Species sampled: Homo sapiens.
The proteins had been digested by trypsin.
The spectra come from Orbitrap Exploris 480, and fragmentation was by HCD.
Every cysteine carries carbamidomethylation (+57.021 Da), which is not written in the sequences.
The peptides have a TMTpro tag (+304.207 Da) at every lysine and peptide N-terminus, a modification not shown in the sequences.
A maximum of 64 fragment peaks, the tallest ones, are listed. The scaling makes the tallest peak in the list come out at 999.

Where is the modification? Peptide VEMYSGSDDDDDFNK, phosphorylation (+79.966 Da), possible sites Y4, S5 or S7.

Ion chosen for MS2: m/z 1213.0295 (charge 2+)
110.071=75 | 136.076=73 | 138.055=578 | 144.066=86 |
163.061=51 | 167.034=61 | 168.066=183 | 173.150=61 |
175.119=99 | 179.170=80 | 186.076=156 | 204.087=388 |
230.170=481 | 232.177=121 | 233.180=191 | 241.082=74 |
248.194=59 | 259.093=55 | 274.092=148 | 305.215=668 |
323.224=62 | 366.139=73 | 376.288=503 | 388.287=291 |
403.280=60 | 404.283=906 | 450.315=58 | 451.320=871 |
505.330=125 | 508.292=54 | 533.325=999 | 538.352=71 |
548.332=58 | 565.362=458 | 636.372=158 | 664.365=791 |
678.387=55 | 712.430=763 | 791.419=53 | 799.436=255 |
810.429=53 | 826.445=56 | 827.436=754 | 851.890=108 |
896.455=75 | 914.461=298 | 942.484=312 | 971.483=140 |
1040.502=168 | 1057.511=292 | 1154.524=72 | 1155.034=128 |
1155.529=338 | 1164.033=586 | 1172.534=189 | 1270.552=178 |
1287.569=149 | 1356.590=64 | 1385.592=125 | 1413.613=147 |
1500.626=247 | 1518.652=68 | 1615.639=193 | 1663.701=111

The position is S7, as in VEMYSGS[Phospho]DDDDDFNK. There is a fit between b5+ at 914.461 and b6+ at 971.483 and S7, and none between b5+ at 914.461 and b6+ at 971.483 and S5. Checked against b4+ at 827.436, b5+ at 914.461 and b6+ at 971.483: S7 fits, no fit for Y4.

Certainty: 99%
Fragment assignments: [(451.320, "y1+"), (565.362, "y2+"), (712.430, "y3+"), (942.484, "y5+"), (1057.511, "y6+"), (1172.534, "y7+"), (1287.569, "y8+"), (404.283, "b1+"), (533.325, "b2+"), (664.365, "b3+"), (827.436, "b4+"), (914.461, "b5+"), (971.483, "b6+"), (548.332, "y2-NH3+"), (810.429, "y4-NH3+"), (1154.524, "y7-H2O+"), (1356.590, "y9-H3PO4+"), (1413.613, "y10-H3PO4+"), (1663.701, "y12-H3PO4+"), (896.455, "b5-H2O+"), (1040.502, "b7-H3PO4+"), (1155.529, "b8-H3PO4+"), (1270.552, "b9-H3PO4+"), (1385.592, "b10-H3PO4+"), (1615.639, "b12-H3PO4+"), (376.288, "a1+"), (505.330, "a2+"), (636.372, "a3+"), (799.436, "a4+"), (1164.033, "p-H3PO4++"), (136.076, "immonium Y"), (305.215, "tag ion")]